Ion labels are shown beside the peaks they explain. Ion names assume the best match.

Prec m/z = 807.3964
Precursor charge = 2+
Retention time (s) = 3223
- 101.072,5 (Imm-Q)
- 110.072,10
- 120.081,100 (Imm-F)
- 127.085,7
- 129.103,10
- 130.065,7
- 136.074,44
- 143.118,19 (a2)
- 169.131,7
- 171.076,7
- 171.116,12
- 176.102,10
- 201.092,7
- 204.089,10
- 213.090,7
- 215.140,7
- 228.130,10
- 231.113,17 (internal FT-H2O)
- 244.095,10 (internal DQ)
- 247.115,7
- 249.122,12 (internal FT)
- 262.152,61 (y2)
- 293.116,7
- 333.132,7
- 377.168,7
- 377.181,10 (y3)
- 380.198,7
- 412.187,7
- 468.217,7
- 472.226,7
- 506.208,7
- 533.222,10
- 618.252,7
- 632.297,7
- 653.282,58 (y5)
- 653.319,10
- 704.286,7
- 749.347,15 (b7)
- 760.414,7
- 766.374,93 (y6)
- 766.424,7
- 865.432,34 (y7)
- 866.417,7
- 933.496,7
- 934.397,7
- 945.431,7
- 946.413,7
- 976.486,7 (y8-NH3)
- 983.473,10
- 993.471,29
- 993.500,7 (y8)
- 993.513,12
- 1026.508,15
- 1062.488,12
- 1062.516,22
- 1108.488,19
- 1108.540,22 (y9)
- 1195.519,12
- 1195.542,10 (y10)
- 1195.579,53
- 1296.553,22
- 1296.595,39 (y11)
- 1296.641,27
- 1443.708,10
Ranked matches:
1. GLFTSDQVLFEDSR, probability 99%
PTMs: none; Molecular formula: C71H108N18O25; Precursor mass error: +3.1 ppm; Bonds covered: 9 of 13; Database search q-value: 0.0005; Residues the ladder does not order: G1-F3, F10-E11, S13-R14

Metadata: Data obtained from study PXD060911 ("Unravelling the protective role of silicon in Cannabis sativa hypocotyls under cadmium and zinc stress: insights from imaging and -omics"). Organism(s): Cannabis sativa. Experimental condition: material: hypocotyl; treatment: cadmium + silicon. Proteolytic enzyme: trypsin. Acquisition details: instrument TripleTOF 6600, fragmentation CID.